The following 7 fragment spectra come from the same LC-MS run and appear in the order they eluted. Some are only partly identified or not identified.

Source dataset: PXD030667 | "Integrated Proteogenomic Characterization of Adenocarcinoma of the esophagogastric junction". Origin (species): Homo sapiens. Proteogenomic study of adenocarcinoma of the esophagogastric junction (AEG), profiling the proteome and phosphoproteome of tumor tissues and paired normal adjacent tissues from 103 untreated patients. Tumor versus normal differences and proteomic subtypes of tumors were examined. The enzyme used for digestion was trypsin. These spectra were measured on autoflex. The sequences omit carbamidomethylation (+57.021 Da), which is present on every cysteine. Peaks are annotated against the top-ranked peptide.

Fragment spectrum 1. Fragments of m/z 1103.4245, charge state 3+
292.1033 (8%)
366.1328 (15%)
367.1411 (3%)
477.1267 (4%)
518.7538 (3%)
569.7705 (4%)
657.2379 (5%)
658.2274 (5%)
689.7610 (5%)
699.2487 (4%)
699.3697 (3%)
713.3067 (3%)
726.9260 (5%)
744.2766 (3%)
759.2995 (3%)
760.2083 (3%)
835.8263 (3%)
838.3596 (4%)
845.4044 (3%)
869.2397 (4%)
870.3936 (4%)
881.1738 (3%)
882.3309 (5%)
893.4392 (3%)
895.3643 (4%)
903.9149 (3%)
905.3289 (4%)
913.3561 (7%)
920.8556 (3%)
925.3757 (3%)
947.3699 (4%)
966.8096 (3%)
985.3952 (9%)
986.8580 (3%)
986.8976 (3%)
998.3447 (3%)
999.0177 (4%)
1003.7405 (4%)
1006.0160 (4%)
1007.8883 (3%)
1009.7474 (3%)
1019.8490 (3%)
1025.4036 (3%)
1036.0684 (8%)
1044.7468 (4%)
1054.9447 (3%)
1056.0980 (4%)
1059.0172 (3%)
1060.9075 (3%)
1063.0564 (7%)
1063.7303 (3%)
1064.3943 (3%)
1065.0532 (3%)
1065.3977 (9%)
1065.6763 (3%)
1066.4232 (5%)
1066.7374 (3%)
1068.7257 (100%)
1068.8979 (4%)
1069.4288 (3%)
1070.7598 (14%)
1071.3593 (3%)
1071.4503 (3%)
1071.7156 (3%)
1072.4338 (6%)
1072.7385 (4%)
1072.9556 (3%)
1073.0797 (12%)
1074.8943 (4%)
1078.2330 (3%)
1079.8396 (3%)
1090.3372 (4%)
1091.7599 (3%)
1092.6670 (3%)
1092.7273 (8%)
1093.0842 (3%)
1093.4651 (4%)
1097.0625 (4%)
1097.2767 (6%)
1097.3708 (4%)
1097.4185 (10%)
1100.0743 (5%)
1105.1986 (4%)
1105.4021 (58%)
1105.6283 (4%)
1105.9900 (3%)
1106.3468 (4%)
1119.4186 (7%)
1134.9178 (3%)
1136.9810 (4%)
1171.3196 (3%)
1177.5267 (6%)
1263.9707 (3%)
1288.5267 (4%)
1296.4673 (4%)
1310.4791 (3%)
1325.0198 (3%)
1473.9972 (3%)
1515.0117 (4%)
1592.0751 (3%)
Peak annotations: none
Peptide: unknown

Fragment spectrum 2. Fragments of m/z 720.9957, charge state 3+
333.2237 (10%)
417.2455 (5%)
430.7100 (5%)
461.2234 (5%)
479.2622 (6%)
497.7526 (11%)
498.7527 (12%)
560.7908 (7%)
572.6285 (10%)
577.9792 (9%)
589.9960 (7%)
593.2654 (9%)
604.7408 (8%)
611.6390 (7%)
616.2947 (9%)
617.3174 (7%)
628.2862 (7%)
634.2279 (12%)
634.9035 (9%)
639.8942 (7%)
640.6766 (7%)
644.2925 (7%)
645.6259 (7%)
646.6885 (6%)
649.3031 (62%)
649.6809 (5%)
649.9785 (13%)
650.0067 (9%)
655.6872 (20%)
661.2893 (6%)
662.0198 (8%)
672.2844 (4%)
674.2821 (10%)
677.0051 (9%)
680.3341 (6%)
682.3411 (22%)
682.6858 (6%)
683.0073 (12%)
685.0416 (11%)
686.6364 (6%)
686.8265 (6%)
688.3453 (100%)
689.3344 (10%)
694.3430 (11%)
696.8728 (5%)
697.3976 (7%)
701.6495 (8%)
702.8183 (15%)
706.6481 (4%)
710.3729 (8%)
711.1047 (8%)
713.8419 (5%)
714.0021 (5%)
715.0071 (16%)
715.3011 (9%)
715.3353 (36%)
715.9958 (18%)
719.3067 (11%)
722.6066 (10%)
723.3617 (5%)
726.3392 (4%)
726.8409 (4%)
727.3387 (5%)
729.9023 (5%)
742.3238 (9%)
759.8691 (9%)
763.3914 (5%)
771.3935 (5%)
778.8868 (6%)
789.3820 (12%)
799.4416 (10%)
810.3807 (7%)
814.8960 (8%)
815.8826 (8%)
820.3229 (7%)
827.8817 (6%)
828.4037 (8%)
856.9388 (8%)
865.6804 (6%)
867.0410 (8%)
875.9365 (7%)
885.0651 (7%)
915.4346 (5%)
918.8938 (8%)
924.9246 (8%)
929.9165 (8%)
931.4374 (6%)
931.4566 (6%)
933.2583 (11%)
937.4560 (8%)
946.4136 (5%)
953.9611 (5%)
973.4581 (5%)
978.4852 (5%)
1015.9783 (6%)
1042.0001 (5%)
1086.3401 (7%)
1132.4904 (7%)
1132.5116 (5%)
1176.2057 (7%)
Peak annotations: y3 +LER = 417.2455, y11 2+ = 702.8183, y13 2+ +HL = 827.8817, y15 2+ +GH = 924.9246, y16 2+ +P = 973.4581, y16 3+ = 649.3031, b7 = 644.2925, b15 2+ = 789.3820, y12-H3PO4 2+ = 710.3729, y15-H3PO4 2+ = 875.9365, b14-H3PO4 2+ = 696.8728, a7 = 616.2947, precursor-H3PO4 3+ = 688.3453, precursor-H2O 3+ = 715.0071, precursor-NH3 3+ = 715.3353
Peptide: GGTPGHHLLPLRS(+79.97)SSS(+79.97)LER [0.30]; alternatively GGTPGHHLLPLRSS(+79.97)SS(+79.97)LER [0.25]; alternatively GGTPGHHLLPLRSSS(+79.97)S(+79.97)LER [0.15]; alternatively GGTPGHHLLPLRSS(+79.97)S(+79.97)SLER [0.05]; alternatively another sequence or form [0.25]
Positional isomers that this scan does not fully resolve.

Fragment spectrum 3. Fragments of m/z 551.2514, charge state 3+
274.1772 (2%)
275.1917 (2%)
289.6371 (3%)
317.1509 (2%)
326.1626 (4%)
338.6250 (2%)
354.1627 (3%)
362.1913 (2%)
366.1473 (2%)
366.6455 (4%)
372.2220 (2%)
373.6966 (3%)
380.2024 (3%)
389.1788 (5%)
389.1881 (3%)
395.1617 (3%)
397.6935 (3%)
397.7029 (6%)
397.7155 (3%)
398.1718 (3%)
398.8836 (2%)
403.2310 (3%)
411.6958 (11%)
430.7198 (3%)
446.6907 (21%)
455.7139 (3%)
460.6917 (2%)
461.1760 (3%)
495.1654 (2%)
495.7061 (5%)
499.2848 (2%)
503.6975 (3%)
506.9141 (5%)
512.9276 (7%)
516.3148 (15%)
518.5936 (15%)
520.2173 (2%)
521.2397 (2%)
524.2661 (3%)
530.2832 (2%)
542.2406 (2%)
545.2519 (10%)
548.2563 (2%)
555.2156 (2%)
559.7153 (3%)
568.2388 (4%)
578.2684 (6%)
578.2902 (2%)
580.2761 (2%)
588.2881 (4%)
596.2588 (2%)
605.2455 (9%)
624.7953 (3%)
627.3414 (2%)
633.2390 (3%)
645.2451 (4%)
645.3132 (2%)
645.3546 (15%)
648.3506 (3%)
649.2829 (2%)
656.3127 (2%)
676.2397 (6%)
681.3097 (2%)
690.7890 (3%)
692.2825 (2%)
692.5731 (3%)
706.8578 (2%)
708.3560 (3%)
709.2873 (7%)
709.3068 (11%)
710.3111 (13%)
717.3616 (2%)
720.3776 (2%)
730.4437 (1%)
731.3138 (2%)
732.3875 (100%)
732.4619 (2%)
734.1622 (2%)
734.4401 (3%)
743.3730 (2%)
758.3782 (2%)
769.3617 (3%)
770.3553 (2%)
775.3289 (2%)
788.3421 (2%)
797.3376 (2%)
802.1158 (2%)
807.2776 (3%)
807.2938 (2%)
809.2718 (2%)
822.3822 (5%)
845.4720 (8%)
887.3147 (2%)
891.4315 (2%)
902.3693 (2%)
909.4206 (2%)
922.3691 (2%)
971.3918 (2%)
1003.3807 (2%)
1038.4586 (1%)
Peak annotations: y3 +EVR = 403.2310, y4 +L = 516.3148, y5 +E = 645.3546, y6 +S = 732.3875, y7 +I = 845.4720, y12 2+ = 769.3617, b3 +NKH = 380.2024, b5 +ES(+79.97) = 676.2397, b5 2+ = 338.6250, b6 +M = 807.2776, b7 2+ +I = 460.6917, y4-NH3 = 499.2848, y5-H2O = 627.3414, y11-H3PO4 2+ = 656.3127, y12-H3PO4 2+ = 720.3776, b3-H2O = 362.1913, b5-H3PO4 = 578.2684, b5-H3PO4 2+ = 289.6371, b6-H3PO4 = 709.3068, b7-H3PO4 = 822.3822, b7-H2O = 902.3693, b7-H3PO4 2+ = 411.6958, b8-H3PO4 = 909.4206, b9-H3PO4 = 1038.4586, b9-H2O 2+ = 559.7153, precursor-H3PO4 3+ = 518.5936, precursor-H2O 3+ = 545.2519
Peptide: NKHES(+79.97)MISELEVR [0.99]
Elemental formula: C65H111N20O26PS | Species: Homo sapiens

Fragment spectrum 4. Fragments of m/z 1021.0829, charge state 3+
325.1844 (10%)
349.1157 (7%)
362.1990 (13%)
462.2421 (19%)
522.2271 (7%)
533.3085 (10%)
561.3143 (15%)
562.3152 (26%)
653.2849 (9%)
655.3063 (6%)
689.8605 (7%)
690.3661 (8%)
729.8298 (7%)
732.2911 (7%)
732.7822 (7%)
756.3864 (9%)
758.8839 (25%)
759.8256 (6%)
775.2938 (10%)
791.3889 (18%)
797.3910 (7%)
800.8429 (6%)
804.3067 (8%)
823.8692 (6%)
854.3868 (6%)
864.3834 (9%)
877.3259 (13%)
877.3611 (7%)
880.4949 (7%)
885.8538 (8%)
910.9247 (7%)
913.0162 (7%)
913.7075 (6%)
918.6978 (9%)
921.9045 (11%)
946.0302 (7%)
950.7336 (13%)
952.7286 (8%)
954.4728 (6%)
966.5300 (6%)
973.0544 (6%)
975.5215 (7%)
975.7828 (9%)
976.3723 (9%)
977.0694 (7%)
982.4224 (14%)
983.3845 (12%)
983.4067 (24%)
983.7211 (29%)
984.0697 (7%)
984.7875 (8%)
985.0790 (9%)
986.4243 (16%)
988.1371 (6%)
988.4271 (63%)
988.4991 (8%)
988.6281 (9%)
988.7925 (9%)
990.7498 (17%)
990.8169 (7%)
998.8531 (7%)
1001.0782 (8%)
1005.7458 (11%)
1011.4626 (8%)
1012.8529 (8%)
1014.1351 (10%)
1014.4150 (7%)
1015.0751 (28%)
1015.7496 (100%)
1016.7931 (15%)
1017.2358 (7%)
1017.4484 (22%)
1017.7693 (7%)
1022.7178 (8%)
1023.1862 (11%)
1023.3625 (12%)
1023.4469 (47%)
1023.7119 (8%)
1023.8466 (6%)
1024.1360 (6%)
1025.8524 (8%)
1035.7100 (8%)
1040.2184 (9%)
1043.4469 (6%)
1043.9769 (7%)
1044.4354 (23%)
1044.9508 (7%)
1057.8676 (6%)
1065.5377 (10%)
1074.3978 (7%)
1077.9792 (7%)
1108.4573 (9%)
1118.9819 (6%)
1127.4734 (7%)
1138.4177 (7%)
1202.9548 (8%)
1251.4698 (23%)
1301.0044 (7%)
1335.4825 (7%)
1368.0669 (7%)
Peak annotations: y3 +SQK = 362.1990, y4 +C = 522.2271, y8 = 976.3723, y11 +DED = 1335.4825, y12 2+ +K = 732.2911, y16 2+ = 998.8531, y22 3+ = 913.0162, y24 3+ +PN = 983.3845, b3 +IPN = 325.1844, b4 +H = 462.2421, b5 +V = 561.3143, b9 = 1065.5377, b11 2+ +ED = 655.3063, b17 2+ = 1043.4469, y9-NH3 = 1074.3978, b6-H2O = 690.3661, precursor-H3PO4 3+ = 988.4271, precursor-H2O 3+ = 1015.0751, y24 3+ iso1 = 983.7211
Peptide: IPNHVFEIDEDCEKDEDS(+79.97)SSLCSQK [0.30]; alternatively IPNHVFEIDEDCEKDEDSSS(+79.97)LCSQK [0.30]; alternatively IPNHVFEIDEDCEKDEDSS(+79.97)SLCSQK [0.30]; alternatively another sequence or form [0.10]
Positional isomers that this scan does not fully resolve.
Species: Homo sapiens

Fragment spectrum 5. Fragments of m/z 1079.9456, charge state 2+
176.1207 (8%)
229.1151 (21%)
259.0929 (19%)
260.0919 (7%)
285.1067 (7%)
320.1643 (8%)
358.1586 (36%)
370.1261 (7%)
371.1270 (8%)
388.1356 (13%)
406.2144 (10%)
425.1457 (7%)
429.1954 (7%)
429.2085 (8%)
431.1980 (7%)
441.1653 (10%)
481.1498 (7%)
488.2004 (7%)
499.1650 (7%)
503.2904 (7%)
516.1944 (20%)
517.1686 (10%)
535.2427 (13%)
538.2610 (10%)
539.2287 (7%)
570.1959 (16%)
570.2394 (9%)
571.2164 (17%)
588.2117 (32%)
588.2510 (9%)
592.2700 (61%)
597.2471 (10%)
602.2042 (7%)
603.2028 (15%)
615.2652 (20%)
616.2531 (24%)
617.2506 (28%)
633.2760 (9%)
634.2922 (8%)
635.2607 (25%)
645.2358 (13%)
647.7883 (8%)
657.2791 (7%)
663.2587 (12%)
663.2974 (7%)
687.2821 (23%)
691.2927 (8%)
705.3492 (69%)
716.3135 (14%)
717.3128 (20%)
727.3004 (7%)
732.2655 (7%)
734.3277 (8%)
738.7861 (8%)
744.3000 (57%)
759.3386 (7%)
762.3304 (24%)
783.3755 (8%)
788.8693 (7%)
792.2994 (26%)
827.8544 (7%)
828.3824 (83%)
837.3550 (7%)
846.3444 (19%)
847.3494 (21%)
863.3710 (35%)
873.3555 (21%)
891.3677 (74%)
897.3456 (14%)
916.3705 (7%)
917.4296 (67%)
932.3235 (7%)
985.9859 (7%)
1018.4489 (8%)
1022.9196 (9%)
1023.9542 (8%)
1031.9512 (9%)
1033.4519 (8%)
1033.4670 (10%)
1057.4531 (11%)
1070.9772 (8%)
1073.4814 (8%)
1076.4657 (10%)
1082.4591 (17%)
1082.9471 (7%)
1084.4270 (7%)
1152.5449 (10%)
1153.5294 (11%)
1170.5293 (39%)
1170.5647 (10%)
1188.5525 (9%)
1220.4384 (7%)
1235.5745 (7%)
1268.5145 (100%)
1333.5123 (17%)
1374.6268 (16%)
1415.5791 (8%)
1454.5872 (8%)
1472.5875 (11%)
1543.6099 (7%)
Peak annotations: y5 = 535.2427, y6 +G = 592.2700, y7 +L = 705.3492, y9 +PD = 917.4296, y10 +S(+79.97) = 1084.4270, y12 +PS = 1268.5145, y13 +F = 1415.5791, y14 +G = 1472.5875, b2 +VE = 229.1151, b3 +E = 358.1586, b5 +EE = 616.2531, b6 +A = 687.2821, b7 +G = 744.3000, b8 +F = 891.3677, y11-H3PO4 = 1073.4814, y12-H3PO4 = 1170.5293, y14-H3PO4 = 1374.6268, y14-H2O = 1454.5872, b8-H2O = 873.3555, b10-H2O = 1057.4531, a5 = 588.2510, a8 = 863.3710, int(EE) = 259.0929, int(EEE-H2O) = 370.1261, int(EEE) = 388.1356
Peptide: VEEEEAGFPSS(+79.97)PDLGSEGSR [0.95]
Elemental formula: C86H132N23O40P | Species: Homo sapiens

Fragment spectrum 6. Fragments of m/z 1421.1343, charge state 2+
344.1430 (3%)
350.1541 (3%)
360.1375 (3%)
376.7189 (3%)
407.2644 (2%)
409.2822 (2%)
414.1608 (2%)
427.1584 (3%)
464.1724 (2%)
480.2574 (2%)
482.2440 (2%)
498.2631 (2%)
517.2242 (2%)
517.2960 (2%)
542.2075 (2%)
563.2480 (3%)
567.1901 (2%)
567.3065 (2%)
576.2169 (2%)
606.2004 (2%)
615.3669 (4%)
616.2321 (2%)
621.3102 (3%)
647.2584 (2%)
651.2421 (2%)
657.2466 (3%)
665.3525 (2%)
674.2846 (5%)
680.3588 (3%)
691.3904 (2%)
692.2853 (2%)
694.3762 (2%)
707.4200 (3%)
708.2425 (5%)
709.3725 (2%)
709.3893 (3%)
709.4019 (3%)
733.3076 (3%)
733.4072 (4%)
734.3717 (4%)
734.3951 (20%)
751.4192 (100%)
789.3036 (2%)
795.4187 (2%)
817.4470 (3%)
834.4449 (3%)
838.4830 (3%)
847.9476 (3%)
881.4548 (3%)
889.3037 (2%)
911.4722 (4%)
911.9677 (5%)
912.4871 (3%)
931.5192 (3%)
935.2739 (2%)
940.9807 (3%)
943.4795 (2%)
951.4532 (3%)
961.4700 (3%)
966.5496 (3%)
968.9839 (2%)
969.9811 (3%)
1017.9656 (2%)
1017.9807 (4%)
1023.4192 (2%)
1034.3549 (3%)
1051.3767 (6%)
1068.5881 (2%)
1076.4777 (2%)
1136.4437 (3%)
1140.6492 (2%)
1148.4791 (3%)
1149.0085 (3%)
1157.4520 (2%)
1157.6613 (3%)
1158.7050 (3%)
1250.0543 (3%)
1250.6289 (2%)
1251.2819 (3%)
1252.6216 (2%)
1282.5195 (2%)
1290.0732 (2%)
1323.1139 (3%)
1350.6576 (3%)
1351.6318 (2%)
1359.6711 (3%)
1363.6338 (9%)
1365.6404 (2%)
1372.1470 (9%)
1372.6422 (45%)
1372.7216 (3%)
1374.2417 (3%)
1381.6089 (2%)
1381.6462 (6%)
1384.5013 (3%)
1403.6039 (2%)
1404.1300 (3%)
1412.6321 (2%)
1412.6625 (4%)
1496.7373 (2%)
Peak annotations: y6 = 751.4192, y17 2+ = 1017.9807, y19 2+ +FD = 1149.0085, b3 +EDV = 344.1430, b6 +SNF = 692.2853, b9 +DDE = 1051.3767, y6-H2O = 733.4072, y6-NH3 = 734.3951, y7-H3PO4 = 834.4449, y10-H3PO4 = 1157.6613, y16-H3PO4 2+ = 911.4722, y16-H2O 2+ = 951.4532, y17-H3PO4 2+ = 968.9839, y22-H2O 2+ = 1290.0732, b6-H2O = 674.2846, b7-H2O = 789.3036, b9-NH3 = 1034.3549, precursor-H3PO4 2+ = 1372.1470, precursor-NH3 2+ = 1412.6321, int(SNFD) = 464.1724, int(PPRE) = 480.2574, y16-H3PO4 2+ iso1 = 911.9677
Peptide: EDVSNFDDEFTSEAPILT(+79.97)PPREPR [0.90]
Elemental formula: C120H182N31O47P | Species: Homo sapiens

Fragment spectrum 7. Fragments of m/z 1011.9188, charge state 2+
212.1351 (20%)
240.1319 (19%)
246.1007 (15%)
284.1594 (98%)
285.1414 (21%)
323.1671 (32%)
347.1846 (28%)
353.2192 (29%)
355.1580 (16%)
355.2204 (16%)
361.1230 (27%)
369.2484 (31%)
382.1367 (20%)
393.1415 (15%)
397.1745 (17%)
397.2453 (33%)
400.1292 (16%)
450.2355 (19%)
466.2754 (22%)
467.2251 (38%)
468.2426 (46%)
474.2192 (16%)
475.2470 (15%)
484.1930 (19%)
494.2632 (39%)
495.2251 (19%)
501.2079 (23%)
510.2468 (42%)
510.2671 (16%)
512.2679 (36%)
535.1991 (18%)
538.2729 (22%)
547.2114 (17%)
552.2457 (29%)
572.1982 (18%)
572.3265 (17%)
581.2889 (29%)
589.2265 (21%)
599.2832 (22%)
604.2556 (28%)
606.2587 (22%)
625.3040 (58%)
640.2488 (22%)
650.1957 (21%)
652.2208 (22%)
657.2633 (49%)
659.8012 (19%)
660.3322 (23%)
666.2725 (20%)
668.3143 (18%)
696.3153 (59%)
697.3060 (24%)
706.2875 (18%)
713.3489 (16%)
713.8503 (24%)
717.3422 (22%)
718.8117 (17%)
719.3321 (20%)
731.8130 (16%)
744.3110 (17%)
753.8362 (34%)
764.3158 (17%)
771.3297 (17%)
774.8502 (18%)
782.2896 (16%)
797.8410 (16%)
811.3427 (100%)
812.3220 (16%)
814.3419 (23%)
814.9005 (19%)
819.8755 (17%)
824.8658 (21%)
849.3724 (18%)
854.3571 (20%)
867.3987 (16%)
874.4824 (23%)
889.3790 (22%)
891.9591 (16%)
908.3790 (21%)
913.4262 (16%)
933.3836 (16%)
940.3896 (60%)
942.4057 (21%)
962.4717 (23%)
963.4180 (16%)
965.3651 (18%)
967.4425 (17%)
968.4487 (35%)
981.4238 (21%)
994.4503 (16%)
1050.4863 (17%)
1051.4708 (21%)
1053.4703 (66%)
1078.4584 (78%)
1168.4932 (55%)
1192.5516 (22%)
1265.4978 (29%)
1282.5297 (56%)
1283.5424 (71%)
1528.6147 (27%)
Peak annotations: y3 +AEK = 347.1846, y4 +Y = 510.2468, y5 +A = 581.2889, y6 +D = 696.3153, y7 +D = 811.3427, y8 +E = 940.3896, y9 +I = 1053.4703, y10 +D = 1168.4932, y11 +N = 1282.5297, y13 +DM = 1528.6147, b3 +TS(+79.97)L = 382.1367, b4 +I = 495.2251, y11-NH3 = 1265.4978, b3-H3PO4 = 284.1594, b4-H3PO4 = 397.2453, b5-H3PO4 = 512.2679, a4 = 467.2251, y11 iso1 = 1283.5424
Peptide: TS(+79.97)LIDMNDIEDDAYAEK [0.70]; alternatively T(+79.97)SLIDMNDIEDDAYAEK [0.25]
Positional isomers that this scan does not fully resolve.
Species: Homo sapiens